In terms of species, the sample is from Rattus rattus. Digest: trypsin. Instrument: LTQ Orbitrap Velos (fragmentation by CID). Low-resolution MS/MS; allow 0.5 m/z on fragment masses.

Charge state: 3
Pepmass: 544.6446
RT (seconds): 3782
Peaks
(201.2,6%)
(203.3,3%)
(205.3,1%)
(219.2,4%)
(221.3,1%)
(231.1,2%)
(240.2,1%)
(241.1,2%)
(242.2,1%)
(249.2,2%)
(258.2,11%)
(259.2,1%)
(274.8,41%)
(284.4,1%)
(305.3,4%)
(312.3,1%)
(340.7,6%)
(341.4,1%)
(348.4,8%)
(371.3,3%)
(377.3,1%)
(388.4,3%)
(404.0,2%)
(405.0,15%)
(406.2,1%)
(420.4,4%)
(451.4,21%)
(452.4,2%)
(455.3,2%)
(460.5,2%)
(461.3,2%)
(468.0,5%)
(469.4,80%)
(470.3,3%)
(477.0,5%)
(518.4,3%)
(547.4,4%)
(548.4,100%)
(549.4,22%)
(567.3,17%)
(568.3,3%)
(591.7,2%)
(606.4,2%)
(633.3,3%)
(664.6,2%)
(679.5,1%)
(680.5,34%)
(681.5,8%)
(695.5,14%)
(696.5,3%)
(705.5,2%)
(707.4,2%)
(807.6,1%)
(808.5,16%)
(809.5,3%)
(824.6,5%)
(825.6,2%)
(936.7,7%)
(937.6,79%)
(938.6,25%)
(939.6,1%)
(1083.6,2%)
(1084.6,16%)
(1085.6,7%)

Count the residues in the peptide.
Length: 8 residues.

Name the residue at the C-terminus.
Lysine, symbol K.

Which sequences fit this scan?
[+304.2054]-DFIQEFPK[+304.2054]
Confidence: 99%
Other possibilities: none

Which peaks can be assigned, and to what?
451.4 [y(1)], 548.4 [y(2)], 274.8 [y(2)++], 695.5 [y(3)], 348.4 [y(3)++], 824.6 [y(4)], 477.0 [y(5)++], 420.4 [b(1)], 567.3 [b(2)], 680.5 [b(3)], 808.5 [b(4)], 405.0 [b(4)++], 937.6 [b(5)], 469.4 [b(5)++], 1084.6 [b(6)], 468.0 [y(5)-H2O++], 460.5 [b(5)-H2O++], 452.4 [y(1) 13C], 568.3 [b(2) 13C], 681.5 [b(3) 13C], 696.5 [y(3) 13C], 809.5 [b(4) 13C], 825.6 [y(4) 13C], 938.6 [b(5) 13C], 1085.6 [b(6) 13C]

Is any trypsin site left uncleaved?
No missed sites.